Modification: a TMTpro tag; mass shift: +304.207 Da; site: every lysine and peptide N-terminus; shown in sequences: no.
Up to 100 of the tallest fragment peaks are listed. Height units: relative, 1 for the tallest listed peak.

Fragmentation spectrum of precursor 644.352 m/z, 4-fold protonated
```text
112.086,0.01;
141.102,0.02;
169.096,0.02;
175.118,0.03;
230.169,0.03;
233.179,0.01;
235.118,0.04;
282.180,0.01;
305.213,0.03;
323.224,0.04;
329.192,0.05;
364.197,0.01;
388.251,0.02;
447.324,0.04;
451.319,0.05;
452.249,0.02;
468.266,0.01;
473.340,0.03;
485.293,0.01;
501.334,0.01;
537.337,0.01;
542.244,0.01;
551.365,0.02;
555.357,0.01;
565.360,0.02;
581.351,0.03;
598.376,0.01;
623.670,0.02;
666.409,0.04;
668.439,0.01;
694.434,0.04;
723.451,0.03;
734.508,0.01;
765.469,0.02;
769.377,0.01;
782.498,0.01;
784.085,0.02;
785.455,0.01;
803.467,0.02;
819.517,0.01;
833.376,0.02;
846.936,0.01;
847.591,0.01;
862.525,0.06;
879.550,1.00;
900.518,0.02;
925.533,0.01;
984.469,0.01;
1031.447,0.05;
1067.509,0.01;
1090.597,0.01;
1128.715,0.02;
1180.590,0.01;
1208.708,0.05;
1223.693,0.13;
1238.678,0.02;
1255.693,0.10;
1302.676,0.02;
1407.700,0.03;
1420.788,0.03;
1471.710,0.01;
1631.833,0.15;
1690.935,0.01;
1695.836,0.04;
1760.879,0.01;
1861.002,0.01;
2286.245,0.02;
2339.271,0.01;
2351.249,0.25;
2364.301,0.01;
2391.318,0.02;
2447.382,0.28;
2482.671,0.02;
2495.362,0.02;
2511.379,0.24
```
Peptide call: M(+15.99)IM(+15.99)ATNRPDTLDPALLRPGR, 99%
Mods: oxidation on M1 and oxidation on M3; Backbone bonds with an ion: 10 of 19; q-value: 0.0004; Precursor neutral mass: 2573.379 Da
Labelled peaks: 879.550 y8 | 1631.833 b12-64 | 862.525 y8-17 | 329.192 y3 | 1208.708 y11 | 694.434 y6-17 | 1695.836 b12 | 581.351 y5-17 | 1420.788 y13 | 175.118 y1 | 305.213 cleaved tag | 169.096 PA internal | 765.469 y7-17 | 452.249 b1 | 551.365 PALLR internal | 1302.676 b9-64 | 141.102 PA-28 internal | 468.266 y4-17 | 537.337 a2 | 282.180 PAL internal | 782.498 y7 | 501.334 b2-64 | 1690.935 y15 | 542.244 PDTLD internal | 485.293 y4 | 1090.597 b7-64 | 112.086 immonium R-17 | 598.376 y5

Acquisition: The biological material was derived from Mus musculus. Sample details: strain: C57BL/6J; genotype: wild type; mixed in run: ages 6, 15, 24 and 30 months. Protease for the digest: trypsin. Data acquired on Orbitrap Fusion Lumos.